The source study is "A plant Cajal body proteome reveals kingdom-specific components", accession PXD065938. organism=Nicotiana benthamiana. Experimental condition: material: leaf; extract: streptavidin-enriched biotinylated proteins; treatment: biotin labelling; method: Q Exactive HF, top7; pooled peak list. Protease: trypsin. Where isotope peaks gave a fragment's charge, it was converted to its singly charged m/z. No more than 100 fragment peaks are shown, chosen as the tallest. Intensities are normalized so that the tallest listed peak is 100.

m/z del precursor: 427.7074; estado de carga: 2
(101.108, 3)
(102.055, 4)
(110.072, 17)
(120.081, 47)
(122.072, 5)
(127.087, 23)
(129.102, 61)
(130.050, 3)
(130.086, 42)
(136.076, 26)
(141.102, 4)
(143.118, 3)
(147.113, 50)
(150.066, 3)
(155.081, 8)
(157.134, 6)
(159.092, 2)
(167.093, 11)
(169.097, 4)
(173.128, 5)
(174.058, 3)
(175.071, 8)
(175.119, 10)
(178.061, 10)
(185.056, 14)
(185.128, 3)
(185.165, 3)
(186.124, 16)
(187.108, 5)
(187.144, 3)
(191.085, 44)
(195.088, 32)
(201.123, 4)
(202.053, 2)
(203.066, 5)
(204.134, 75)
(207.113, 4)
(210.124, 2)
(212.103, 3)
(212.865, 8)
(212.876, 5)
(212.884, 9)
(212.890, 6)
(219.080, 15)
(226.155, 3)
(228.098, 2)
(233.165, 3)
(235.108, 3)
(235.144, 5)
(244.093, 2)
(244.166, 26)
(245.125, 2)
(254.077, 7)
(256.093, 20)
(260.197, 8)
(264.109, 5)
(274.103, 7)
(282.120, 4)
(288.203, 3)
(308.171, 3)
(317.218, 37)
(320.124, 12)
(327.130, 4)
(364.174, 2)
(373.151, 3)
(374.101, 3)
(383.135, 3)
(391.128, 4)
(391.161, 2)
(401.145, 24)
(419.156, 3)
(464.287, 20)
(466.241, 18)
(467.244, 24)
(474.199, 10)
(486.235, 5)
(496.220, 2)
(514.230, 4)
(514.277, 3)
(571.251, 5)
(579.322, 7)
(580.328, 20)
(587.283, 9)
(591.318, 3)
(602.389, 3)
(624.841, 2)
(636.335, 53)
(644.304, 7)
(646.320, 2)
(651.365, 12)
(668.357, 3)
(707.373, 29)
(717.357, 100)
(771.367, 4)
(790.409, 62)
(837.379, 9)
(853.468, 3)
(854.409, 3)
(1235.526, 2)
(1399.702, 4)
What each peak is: 147.113 = y1, 204.134 = y2, 317.218 = y3, 464.287 = y4, 636.335 = y6, 707.373 = y7, 219.080 = b2, 391.128 = b4, 129.102 = y1-H2O, 130.086 = y1-NH3, 186.124 = y2-H2O, 187.108 = y2-NH3, 155.081 = b2-CH4SO, 212.103 = b3-CH4SO, 327.130 = b4-CH4SO, 474.199 = b5-CH4SO, 587.283 = b6-CH4SO, 644.304 = b7-CH4SO, 191.085 = a2, 854.409 = precursor, 244.093 = internal AGD, 320.124 = internal GDF, 391.161 = internal AGDF, 101.108 = imm K, 120.081 = imm F
Best match: M(+15.99)AGDFLGK 99%
Mods: oxidation on M1 | Monoisotopic mass: 853.4004 Da | Precursor error: -0.2 ppm | Matched intensity: 45% | Cleavages seen: 6 of 7 | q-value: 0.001 | Protein match: Skin secretory protein xP2 (LOC104231816, A0A1U7X8B6) | Location: 225-232 | Precursor neutral mass: 853.400 Da